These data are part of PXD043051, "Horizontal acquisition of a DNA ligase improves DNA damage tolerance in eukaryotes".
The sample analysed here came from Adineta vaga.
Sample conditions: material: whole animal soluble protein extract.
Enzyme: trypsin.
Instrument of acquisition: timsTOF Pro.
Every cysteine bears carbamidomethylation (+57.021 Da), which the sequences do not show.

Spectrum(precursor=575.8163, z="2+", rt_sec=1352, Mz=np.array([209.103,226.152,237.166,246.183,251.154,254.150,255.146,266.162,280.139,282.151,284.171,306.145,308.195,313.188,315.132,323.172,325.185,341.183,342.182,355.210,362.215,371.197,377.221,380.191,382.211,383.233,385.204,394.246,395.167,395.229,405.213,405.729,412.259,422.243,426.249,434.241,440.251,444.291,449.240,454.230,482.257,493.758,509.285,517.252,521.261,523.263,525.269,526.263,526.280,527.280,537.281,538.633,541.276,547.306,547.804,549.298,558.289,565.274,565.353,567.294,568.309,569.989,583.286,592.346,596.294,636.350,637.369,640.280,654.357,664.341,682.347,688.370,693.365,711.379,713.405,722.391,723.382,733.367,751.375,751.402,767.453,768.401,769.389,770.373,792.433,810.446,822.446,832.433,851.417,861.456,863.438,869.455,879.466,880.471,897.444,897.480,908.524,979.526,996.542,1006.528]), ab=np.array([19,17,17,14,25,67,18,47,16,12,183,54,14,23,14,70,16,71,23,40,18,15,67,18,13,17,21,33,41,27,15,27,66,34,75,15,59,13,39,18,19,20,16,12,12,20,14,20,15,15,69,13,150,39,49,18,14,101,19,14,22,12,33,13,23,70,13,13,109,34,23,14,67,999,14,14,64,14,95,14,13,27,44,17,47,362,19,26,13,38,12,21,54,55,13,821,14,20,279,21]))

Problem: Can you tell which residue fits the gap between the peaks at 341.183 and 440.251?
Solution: Taking the difference yields 99.068, in agreement with valine (V), residue mass 99.068.

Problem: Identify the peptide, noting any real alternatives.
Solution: GPVSVGIDAAHK (0.99)

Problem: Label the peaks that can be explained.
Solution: 209.10 internal AH | 226.15 a3 | 254.15 b3 | 266.16 y2-H2O | 280.14 internal AAH | 284.17 y2 | 313.19 a4 | 323.17 b4-H2O | 341.18 b4 | 355.21 y3 | 395.17 internal DAAH | 405.73 y8(2+) | 412.26 a5 | 422.24 b5-H2O | 426.25 y4 | 440.25 b5 | 449.24 y9(2+) | 493.76 b11-H2O(2+) | 523.26 y5-H2O | 541.28 y5 | 547.31 y11(2+) | 547.80 y11(2+) iso1 | 567.29 precursor-NH3(2+) | 592.35 b7-H2O | 636.35 y6-H2O | 654.36 y6 | 693.37 y7-H2O | 711.38 y7 | 792.43 y8-H2O | 810.45 y8 | 879.47 y9-H2O | 880.47 y9-H2O iso1 | 897.48 y9 | 979.53 y10-NH3 | 996.54 y10

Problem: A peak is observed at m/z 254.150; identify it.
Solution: That's b3 at m/z 254.150, in other words the first 3 residues (GPV), charge 1+.